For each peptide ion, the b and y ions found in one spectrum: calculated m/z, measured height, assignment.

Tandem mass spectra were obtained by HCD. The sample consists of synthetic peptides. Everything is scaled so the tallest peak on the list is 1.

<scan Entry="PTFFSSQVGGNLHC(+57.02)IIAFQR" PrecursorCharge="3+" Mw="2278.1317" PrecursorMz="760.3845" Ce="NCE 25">
<mz_array>894.436 1041.023 967.489 893.954 850.438 199.108 693.359 742.893 1091.547 907.482 346.176 806.922 634.367 521.283 522.774 580.277 175.119 667.309 664.848 493.245</mz_array>
<intensity_array>1.000 0.941 0.825 0.773 0.524 0.494 0.478 0.449 0.278 0.254 0.215 0.121 0.121 0.120 0.119 0.111 0.100 0.094 0.086 0.077</intensity_array>
<label>"b8" "y18++" "y17++" "y16++" "y15++" "b2" "y12++" "y13++" "y19++" "y7" "b3" "y14++" "y5" "y4" "y8++" "b5" "y1" "b6" "y11++" "b4"</label>
</scan>

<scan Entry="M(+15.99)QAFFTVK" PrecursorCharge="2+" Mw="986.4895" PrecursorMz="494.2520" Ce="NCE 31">
<mz_array>712.403 147.113 641.366 276.101 347.229 246.181 347.138 840.461 321.186</mz_array>
<intensity_array>1.000 0.860 0.694 0.409 0.392 0.314 0.252 0.153 0.014</intensity_array>
<label>"y6" "y1" "y5" "b2" "y3" "y2" "b3" "y7" "y5++"</label>
</scan>

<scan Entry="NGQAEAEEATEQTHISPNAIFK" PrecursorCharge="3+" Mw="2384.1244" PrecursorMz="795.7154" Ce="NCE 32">
<mz_array>294.181 300.130 776.430 943.468 689.398 147.113 907.950 371.167 843.428 1043.508 1026.573 889.514 172.072 778.907 1007.989 407.265 1255.679 1127.621 743.388 513.790</mz_array>
<intensity_array>1.000 0.990 0.968 0.658 0.584 0.560 0.498 0.491 0.451 0.427 0.423 0.391 0.381 0.373 0.322 0.295 0.271 0.254 0.245 0.153</intensity_array>
<label>"y2" "b3" "y7" "y17++" "y6" "y1" "y16++" "b4" "y15++" "y19++" "y9" "y8" "b2" "y14++" "y18++" "y3" "y11" "y10" "y13++" "y9++"</label>
</scan>

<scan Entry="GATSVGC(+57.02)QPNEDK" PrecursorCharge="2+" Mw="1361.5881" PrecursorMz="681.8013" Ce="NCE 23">
<mz_array>947.389 858.377 602.278 617.772 416.214 890.367 1046.457 567.248 230.114 761.325 730.337 1133.489 523.732 262.140 317.146 391.182 633.266 147.113</mz_array>
<intensity_array>1.000 0.441 0.370 0.233 0.185 0.167 0.162 0.153 0.109 0.103 0.102 0.101 0.093 0.069 0.066 0.061 0.054 0.040</intensity_array>
<label>"y8" "b9" "y5" "y11++" "b5" "y7" "y9" "y10++" "b3" "b8" "y6" "y10" "y9++" "y2" "b4" "y3" "b7" "y1"</label>
</scan>

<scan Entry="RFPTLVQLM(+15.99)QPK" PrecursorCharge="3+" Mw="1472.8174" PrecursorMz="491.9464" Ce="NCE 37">
<mz_array>615.361 502.277 147.113 244.166 714.430 632.344 304.177 537.305 760.402 519.260 842.488</mz_array>
<intensity_array>1.000 0.673 0.651 0.529 0.354 0.304 0.245 0.208 0.168 0.140 0.112</intensity_array>
<label>"b5" "b4" "y1" "y2" "b6" "y5" "b2" "y9++" "y6" "y4" "b7"</label>
</scan>

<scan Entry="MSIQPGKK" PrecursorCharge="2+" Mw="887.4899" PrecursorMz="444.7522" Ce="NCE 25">
<mz_array>757.457 429.282 670.425 219.080 379.232 147.113 557.341 335.716 460.222</mz_array>
<intensity_array>1.000 0.713 0.625 0.422 0.300 0.293 0.240 0.107 0.077</intensity_array>
<label>"y7" "y4" "y6" "b2" "y7++" "y1" "y5" "y6++" "b4"</label>
</scan>

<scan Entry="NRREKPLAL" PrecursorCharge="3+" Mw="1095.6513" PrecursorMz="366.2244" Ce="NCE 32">
<mz_array>132.102 342.699 447.767 483.286 391.225 203.139 278.651 556.295 427.252 781.443 214.130 271.151</mz_array>
<intensity_array>1.000 0.829 0.749 0.714 0.234 0.223 0.184 0.179 0.118 0.085 0.080 0.039</intensity_array>
<label>"y1" "b5++" "b7++" "b8++" "b6++" "y2" "b4++" "b4" "b3" "b6" "b3++" "b2"</label>
</scan>

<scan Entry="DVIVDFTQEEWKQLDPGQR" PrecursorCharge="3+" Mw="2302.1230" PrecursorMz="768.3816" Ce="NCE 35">
<mz_array>457.252 215.103 328.187 813.421 938.945 988.479 572.279 175.119 941.516 685.363 881.431 807.897 1127.596 757.373 1256.638 427.255 1045.021 360.199 693.344 471.262 303.178 1385.681 542.282 564.301 628.823</mz_array>
<intensity_array>1.000 0.316 0.198 0.058 0.052 0.046 0.045 0.045 0.035 0.033 0.029 0.024 0.024 0.018 0.013 0.012 0.012 0.009 0.009 0.007 0.006 0.006 0.005 0.004 0.004</intensity_array>
<label>"y4" "b2" "b3" "y7" "y15++" "y16++" "y5" "y1" "y8" "y6" "y14++" "y13++" "y9" "y12++" "y10" "b4" "y17++" "y3" "y11++" "y8++" "y2" "y11" "b5" "y9++" "y10++"</label>
</scan>

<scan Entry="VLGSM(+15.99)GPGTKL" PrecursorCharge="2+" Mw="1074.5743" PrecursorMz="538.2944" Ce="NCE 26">
<mz_array>863.429 213.160 488.760 432.218 572.340 976.513 260.197 270.181 806.408 515.319 719.376 816.392 504.249 472.747 403.707 357.213 360.191 361.245 132.102 561.270 418.266 715.344 944.487 658.323</mz_array>
<intensity_array>1.000 0.600 0.403 0.120 0.096 0.093 0.072 0.065 0.061 0.054 0.046 0.032 0.020 0.020 0.018 0.016 0.016 0.014 0.013 0.012 0.010 0.009 0.005 0.002</intensity_array>
<label>"y9" "b2" "y10++" "y9++" "y6" "y10" "y2" "b3" "y8" "y5" "y7" "b9" "b5" "b10++" "y8++" "b4" "y7++" "y3" "y1" "b6" "y4" "b8" "b10" "b7"</label>
</scan>

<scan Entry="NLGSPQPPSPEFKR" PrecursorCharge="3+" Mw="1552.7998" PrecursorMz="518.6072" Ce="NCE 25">
<mz_array>663.844 479.261 591.817 957.515 228.134 635.333 860.462 372.188 676.378 720.386 285.156 597.299 338.692 175.119 763.410 430.735 450.282 469.241 1085.574 543.291</mz_array>
<intensity_array>1.000 0.738 0.464 0.463 0.272 0.122 0.113 0.074 0.056 0.051 0.044 0.035 0.030 0.025 0.022 0.020 0.016 0.015 0.014 0.006</intensity_array>
<label>"y12++" "y8++" "y10++" "y8" "b2" "y11++" "y7" "b4" "y5" "y13++" "b3" "b6" "y5++" "y1" "y6" "y7++" "y3" "b5" "y9" "y9++"</label>
</scan>